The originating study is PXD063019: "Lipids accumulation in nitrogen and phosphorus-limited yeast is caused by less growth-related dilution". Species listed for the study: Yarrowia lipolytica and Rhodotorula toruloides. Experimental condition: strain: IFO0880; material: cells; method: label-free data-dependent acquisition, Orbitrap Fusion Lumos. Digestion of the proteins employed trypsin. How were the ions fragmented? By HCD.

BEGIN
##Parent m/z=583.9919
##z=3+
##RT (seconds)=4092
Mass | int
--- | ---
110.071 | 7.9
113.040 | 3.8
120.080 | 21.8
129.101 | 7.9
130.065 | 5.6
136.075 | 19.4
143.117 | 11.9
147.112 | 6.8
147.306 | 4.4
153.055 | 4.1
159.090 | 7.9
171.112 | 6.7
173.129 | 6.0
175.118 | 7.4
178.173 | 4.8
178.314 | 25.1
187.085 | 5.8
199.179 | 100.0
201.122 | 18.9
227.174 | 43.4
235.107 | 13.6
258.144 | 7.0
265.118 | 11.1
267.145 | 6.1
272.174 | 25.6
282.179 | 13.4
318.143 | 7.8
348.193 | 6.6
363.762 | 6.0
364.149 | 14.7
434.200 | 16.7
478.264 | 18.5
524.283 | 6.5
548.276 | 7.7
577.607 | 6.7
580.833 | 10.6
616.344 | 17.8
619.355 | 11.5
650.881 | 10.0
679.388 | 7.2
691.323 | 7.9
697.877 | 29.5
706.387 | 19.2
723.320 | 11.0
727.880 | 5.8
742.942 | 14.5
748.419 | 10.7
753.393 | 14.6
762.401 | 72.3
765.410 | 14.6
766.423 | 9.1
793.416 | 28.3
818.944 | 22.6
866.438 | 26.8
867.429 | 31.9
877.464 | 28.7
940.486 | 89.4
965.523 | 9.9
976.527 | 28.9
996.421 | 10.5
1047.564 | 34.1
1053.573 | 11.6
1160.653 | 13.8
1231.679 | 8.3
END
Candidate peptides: {"LLEYALAVEDVTSAKK": 0.99}
Elemental formula: C79H132N18O26; Bonds covered: 10 of 15; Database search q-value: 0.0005; Precursor neutral mass: 1748.954 Da; Order not shown by the fragments: D10-K15
Ions assigned: y1 +K = 147.112 | y7 = 748.419 | y8 +E = 877.464 | y9 +V = 976.527 | y10 +A = 1047.564 | y10 2+ = 524.283 | y11 +L = 1160.653 | y11 2+ = 580.833 | y12 +A = 1231.679 | y12 2+ = 616.344 | y13 2+ +Y = 697.877 | y14 2+ +E = 762.401 | y15 2+ +L = 818.944 | b2 +LL = 227.174 | y1-H2O = 129.101 | y14-H2O 2+ = 753.393 | b15-H2O 2+ = 793.416 | a2 = 199.179 | int AV-CO = 143.117 | int AV = 171.112 | int VT-CO = 173.129 | int VT = 201.122 | int YA = 235.107 | int YAL = 348.193 | int EYA = 364.149 | immonium Y = 136.075